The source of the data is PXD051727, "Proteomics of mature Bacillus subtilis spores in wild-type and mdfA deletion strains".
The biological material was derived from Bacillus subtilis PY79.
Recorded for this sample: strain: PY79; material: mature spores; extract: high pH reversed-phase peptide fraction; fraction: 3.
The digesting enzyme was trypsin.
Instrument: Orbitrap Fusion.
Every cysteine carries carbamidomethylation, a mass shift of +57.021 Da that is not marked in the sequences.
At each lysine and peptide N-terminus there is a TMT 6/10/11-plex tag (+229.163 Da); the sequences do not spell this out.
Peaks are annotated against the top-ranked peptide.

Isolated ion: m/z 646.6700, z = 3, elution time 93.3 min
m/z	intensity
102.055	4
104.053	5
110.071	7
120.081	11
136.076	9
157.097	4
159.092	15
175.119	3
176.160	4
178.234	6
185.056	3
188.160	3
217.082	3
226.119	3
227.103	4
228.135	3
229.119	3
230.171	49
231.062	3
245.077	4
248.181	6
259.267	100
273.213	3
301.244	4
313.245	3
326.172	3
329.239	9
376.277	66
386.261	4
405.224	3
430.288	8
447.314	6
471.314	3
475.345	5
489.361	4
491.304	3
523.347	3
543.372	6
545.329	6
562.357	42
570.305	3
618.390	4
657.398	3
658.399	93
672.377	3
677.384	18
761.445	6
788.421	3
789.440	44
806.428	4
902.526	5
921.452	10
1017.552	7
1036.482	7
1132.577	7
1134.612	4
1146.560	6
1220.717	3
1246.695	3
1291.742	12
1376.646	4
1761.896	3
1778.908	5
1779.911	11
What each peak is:
376.277,y1 +K
562.357,y2 +W
677.384,y3 +D
806.428,y4 +E
921.452,y5 +D
1036.482,y6 +D
329.239,b1 +V
430.288,b2 +T
543.372,b3 +L
658.399,b4 +D
789.440,b5 +M
902.526,b6 +L
1017.552,b7 +D
1132.577,b8 +D
1376.646,b10 +ED
545.329,y2-NH3
788.421,y4-H2O
301.244,a1
761.445,a5
217.082,int DE-CO
229.119,int LD
231.062,int DD
245.077,int DE
102.055,Imm-E
104.053,Imm-M
159.092,Imm-W
230.171,intact tag
Proposed peptide: VTLDMLDDEDWK
Certainty: very high
PTMs: only the fixed ones; Chemical formula: C80[13C]8H138N16[15N]2O28S; Calculated monoisotopic mass: 1936.9858 Da; Precursor error: +1.2 ppm; Backbone bonds with an ion: 11 of 11; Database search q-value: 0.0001; Protein match: Uncharacterized protein YpgR (ypgR, P54169); Residues: 210-221; Organism: Bacillus subtilis; Neutral mass: 1936.988 Da; Residues whose order the peaks leave open: none